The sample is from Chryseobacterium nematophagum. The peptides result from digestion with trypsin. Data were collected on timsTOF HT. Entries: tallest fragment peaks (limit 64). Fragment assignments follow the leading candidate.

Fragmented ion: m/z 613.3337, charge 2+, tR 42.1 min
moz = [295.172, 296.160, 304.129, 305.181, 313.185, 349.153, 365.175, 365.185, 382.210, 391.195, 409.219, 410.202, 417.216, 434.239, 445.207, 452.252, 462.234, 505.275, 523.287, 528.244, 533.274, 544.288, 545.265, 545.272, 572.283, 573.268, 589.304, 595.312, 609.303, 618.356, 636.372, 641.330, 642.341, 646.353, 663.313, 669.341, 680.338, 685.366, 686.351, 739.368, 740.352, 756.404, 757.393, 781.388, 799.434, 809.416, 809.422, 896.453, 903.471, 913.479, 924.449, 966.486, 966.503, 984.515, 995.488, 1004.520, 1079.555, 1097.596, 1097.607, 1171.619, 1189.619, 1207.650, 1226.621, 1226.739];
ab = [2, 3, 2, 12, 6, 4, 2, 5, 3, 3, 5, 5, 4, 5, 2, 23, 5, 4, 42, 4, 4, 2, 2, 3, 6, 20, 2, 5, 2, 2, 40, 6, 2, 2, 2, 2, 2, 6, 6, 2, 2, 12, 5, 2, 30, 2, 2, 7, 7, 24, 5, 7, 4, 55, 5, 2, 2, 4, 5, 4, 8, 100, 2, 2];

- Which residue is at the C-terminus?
  Lysine (K).

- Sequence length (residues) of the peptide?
  11 residues in total.

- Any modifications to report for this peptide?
  No, nothing to report.

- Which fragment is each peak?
  b3-H2O 295.172
b3-NH3 296.160
y3 305.181
b3 313.185
int(ANY) 349.153
int(NYL) 391.195
b4-H2O 409.219
b4-NH3 410.202
y4-H2O 434.239
y4 452.252
int(LANY) 462.234
y5-H2O 505.275
y5 523.287
b5-H2O 572.283
b5-NH3 573.268
y6-H2O 618.356
y6 636.372
b6-H2O 685.366
b6-NH3 686.351
b7-H2O 756.404
b7-NH3 757.393
y7 799.434
y8-NH3 896.453
b8-H2O 903.471
y8 913.479
y9-H2O 966.503
y9 984.515
b9-H2O 1004.520
b10 1079.555
y10 1097.596

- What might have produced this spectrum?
  QLANYLAFTGK
Match confidence: 99%
Competing matches: none

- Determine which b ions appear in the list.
  b3 and b10.

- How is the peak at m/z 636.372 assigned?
  The peak at m/z 636.372 comes from y6, that is, the last 6 residues (LAFTGK), charge 1+.

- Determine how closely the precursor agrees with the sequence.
  The theoretical value, m/z 613.3324, yields a relative error of +2.1 ppm.

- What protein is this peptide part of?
  Enoyl-CoA hydratase (D1631_00790, A0A3M7TB36), residues 162 to 172; it is shared, with other genes numbering 1.